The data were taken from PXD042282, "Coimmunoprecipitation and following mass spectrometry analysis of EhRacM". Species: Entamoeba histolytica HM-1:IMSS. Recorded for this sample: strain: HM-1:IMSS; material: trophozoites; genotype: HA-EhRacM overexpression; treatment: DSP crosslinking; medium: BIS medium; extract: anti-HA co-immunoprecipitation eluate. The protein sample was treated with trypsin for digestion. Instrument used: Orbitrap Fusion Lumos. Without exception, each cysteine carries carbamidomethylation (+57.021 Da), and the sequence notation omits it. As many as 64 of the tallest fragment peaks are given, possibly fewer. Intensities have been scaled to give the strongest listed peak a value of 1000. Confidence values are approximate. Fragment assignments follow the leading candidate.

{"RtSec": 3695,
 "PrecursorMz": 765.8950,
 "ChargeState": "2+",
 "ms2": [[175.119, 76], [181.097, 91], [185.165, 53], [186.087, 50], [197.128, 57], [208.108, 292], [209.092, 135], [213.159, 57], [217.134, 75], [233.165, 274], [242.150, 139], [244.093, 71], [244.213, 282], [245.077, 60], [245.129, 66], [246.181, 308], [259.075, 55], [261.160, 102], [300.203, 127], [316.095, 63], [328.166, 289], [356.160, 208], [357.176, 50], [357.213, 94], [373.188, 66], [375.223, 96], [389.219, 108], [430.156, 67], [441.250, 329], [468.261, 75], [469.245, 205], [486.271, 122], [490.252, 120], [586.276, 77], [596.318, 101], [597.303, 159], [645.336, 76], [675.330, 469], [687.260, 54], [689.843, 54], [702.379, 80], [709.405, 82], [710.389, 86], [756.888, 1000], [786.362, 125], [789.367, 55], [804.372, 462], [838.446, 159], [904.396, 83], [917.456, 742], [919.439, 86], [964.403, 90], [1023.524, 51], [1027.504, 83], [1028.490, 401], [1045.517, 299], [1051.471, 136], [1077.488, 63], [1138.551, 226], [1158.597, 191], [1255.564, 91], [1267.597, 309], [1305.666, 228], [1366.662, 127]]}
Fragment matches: y2 (246.181), y3 (375.223), y4 (490.252), y6 (675.330), y7 (804.372), y8 (917.456), y9 (1045.517), y10 (1158.597), y11 (1305.666), b3 (373.188), b4 (486.271), y3-18 (357.213), y7-18 (786.362), y9-18 (1027.504), y9-17 (1028.490), b2-18 (208.108), b2-17 (209.092), b3-17 (356.160), b4-18 (468.261), b4-17 (469.245), b5-18 (596.318), b5-17 (597.303), b6-18 (709.405), b6-17 (710.389), b7-18 (838.446), b9-18 (1023.524), b10-18 (1138.551), b11-18 (1267.597), b12-18 (1366.662), parent-18^2 (756.888), int. GQ (186.087), int. PF-28 (217.134), int. FL-28 (233.165), int. LQ (242.150), int. QD (244.093), int. DE (245.077), int. PF (245.129), int. FL (261.160), int. FLQ (389.219), int. EGQD (430.156)
Shortlist: {"QPFLQLEGQDEVK": 0.99}
Modified residues: none; Precursor mass error: +1.9 ppm; Share of listed intensity explained: 76%; Species: Entamoeba histolytica